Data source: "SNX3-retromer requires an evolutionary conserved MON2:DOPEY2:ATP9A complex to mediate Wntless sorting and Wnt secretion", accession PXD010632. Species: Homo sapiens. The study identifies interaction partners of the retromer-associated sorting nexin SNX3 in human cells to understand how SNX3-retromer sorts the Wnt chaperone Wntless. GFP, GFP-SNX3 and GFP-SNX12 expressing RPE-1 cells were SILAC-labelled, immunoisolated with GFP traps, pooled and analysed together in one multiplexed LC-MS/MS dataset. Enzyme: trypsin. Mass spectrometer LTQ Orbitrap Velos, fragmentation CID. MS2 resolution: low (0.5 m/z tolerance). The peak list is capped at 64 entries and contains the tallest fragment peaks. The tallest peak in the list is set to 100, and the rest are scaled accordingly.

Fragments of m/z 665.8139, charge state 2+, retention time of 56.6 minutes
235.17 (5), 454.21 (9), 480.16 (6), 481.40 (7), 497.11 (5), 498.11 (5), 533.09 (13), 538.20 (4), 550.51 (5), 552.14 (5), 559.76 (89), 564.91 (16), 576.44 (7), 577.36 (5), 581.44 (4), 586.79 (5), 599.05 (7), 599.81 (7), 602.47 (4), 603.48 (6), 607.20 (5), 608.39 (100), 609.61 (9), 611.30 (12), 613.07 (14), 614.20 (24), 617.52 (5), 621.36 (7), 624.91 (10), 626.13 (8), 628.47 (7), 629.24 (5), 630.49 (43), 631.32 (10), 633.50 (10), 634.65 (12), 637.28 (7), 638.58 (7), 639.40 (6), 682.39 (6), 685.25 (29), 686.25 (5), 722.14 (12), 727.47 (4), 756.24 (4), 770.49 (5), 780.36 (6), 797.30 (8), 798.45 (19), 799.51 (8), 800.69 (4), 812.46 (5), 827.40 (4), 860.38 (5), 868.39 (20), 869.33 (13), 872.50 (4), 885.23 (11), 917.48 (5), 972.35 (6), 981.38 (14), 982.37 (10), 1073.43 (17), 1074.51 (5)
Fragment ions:
454.21 → y3 +C[+57.0215]LR[+6.0201]
614.20 → y4 +C[+57.0215]
685.25 → y5 +A
798.45 → y6 +L
885.23 → y7 +S
972.35 → y8 +S
1073.43 → y9 +T
533.09 → b5
780.36 → y6-H2O
868.39 → y7-NH3
686.25 → y5 isotope
799.51 → y6 isotope
869.33 → y7-NH3 isotope
1074.51 → y9 isotope
Top candidate: QETSSLAC[+57.0215]C[+57.0215]LR[+6.0201] - 99%
Modifications: carbamidomethylation on C8, carbamidomethylation on C9 and a heavy SILAC label on R11; Monoisotopic mass: 1329.6112 Da; Error: +1.5 ppm; Bonds covered: 7 of 10; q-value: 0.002; From protein: Brefeldin A-inhibited guanine nucleotide-exchange protein 2 (ARFGEF2, Q9Y6D5); Protein's organism: Homo sapiens; Precursor neutral mass: 1329.613 Da